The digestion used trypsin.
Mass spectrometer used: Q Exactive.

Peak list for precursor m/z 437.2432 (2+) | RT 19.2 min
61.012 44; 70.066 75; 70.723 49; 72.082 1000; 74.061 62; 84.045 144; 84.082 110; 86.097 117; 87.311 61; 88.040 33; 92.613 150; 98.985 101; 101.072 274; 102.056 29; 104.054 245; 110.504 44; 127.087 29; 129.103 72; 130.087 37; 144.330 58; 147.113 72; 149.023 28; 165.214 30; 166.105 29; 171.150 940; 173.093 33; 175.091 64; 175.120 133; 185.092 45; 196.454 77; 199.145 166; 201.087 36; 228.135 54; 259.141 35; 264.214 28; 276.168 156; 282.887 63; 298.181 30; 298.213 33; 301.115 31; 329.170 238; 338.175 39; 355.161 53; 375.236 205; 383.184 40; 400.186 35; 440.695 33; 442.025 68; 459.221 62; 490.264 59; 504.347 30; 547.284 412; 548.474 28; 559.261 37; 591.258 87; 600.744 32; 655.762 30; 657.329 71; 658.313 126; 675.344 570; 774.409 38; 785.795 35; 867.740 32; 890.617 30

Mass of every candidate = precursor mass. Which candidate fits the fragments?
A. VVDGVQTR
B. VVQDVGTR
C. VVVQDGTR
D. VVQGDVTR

The answer is D. Totals of matched b and y ions: 6 for A, 7 for B, 7 for C and 9 for D.

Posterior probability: 99%
Matched peaks: 175.120 -> y_1, 276.168 -> y_2, 375.236 -> y_3, 490.264 -> y_4, 547.284 -> y_5, 675.344 -> y_6, 338.175 -> y_6^2+, 774.409 -> y_7, 199.145 -> b_2, 259.141 -> y_2-NH3, 657.329 -> y_6-H2O, 658.313 -> y_6-NH3, 329.170 -> y_6-H2O^2+, 171.150 -> a_2, 228.135 -> internal-VQ, 301.115 -> internal-QGD, 400.186 -> internal-VQGD, 72.082 -> imm(V), 74.061 -> imm(T), 84.045 -> imm(Q-NH3), 88.040 -> imm(D), 101.072 -> imm(Q)